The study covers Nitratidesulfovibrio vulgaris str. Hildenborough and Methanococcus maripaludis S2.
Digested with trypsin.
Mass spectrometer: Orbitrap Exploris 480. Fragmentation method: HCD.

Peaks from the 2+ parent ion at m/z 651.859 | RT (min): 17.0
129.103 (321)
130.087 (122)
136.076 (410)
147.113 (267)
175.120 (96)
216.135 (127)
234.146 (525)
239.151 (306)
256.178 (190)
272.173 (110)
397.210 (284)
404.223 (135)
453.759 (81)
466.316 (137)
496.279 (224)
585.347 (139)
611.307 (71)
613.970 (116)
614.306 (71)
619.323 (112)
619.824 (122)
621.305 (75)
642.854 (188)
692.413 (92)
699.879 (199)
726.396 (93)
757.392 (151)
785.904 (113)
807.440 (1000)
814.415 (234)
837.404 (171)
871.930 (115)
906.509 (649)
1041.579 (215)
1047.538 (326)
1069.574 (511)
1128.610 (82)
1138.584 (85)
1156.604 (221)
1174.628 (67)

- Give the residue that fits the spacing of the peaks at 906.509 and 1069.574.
  Spacing 163.065 -> tyrosine (Y), residue mass 163.063.

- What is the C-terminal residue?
  Lysine [K].

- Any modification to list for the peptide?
  Negative.

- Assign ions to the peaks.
  147.113 -> y1, 234.146 -> y2, 397.210 -> y3, 496.279 -> y4, 611.307 -> y5, 837.404 -> y7, 1047.538 -> y9, 256.178 -> b2, 466.316 -> b4, 692.413 -> b6, 807.440 -> b7, 404.223 -> b7^2, 906.509 -> b8, 453.759 -> b8^2, 1069.574 -> b9, 1156.604 -> b10, 129.103 -> y1-H2O, 130.087 -> y1-NH3, 216.135 -> y2-H2O, 239.151 -> b2-NH3, 1138.584 -> b10-H2O, 1041.579 -> a9, 1128.610 -> a10, 642.854 -> parent-H2O^2, 136.076 -> Y immonium

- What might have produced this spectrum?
  - VRPLPEDVYSK (99%)

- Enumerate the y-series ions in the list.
  y1, y2, y3, y4, y5, y7 and y9.